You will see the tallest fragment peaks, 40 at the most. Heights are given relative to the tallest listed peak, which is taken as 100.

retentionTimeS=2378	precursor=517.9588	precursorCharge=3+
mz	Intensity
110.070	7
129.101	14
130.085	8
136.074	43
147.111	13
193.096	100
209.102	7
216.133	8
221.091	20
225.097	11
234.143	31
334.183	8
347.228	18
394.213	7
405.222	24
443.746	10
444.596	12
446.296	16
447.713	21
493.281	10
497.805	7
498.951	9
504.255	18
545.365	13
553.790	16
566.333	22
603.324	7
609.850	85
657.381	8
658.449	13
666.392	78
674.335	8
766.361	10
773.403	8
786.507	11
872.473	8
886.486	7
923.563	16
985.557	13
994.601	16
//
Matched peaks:
y1 147.111
y2 234.143
y3 347.228
y4 446.296
y5 545.365
y6 658.449
y7 786.507
y8 923.563
y9 994.601
y9^2+ 497.805
y10^2+ 566.333
y11^2+ 609.850
y12^2+ 666.392
y12^3+ 444.596
y13^3+ 498.951
b2 221.091
b7 766.361
b8^2+ 447.713
b9^2+ 504.255
b10^2+ 553.790
b11^2+ 603.324
y1-H2O 129.101
y1-NH3 130.085
y2-H2O 216.133
y12-H2O^2+ 657.381
a2 193.096
internal HA 209.102
internal SH 225.097
immonium H 110.070
immonium Y 136.074
Best match: GYISHAHQLVVLSK
Match confidence: 0.99
Other contenders: none in contention
Mods: none | Chemical formula: C71H114N20O19 | Calculated mass: 1550.8569 Da | Precursor error: -1.5 ppm | Intensity explained: 86% | Neutral mass: 1550.855 Da | Order not fixed by the main ion series: none

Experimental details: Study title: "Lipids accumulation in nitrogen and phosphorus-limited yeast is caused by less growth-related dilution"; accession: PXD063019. The study's record names Yarrowia lipolytica and Rhodotorula toruloides. Sample details: strain: IFO0880; material: cells; method: label-free data-dependent acquisition, Orbitrap Fusion Lumos. The sample was digested using trypsin. The fragmentation method was HCD.